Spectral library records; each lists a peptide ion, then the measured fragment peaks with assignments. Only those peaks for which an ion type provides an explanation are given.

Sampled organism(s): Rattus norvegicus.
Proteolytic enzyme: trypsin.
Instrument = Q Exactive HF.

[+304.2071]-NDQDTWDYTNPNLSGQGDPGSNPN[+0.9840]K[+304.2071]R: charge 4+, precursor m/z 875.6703
136.076/0.14 [immonium Y]
159.092/0.15 [immonium W]
212.103/0.13 [internal-NP]
302.114/0.05 [internal-WD]
304.213/0.05 [y2^2]
325.187/0.05 [internal-PNL]
534.285/0.07 [b2]
607.421/0.12 [y2]
662.344/0.07 [b3]
777.370/0.22 [b4]
819.501/0.05 [y4]
860.405/0.08 [b5-H2O]
878.417/0.30 [b5]
1046.485/0.08 [b6-H2O]
1064.497/0.09 [b6]
1174.650/1.00 [y8]
1179.524/0.32 [b7]
1342.587/0.06 [b8]
1346.699/0.12 [y10]
1443.637/0.06 [b9]
1531.779/0.23 [y12]
1557.677/0.07 [b10]
1618.811/0.33 [y13]
1845.938/0.08 [y15]
1925.968/0.06 [y16-NH3]
1942.990/0.43 [y16]
2057.033/0.05 [y17]
Confidence: 0.99

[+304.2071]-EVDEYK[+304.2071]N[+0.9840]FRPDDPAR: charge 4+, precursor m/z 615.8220
120.081/0.08 [immonium F]
175.119/0.31 [y1]
326.182/0.06 [y3-NH3]
343.209/1.00 [y3]
458.236/0.08 [y4]
648.353/0.12 [b3]
670.316/0.12 [y6]
777.395/0.08 [b4]
973.484/0.35 [y8]
1487.789/0.27 [b7]
1812.920/0.08 [y12]
2118.064/0.47 [b12]
2460.264/0.33 [p]
Confidence: 0.99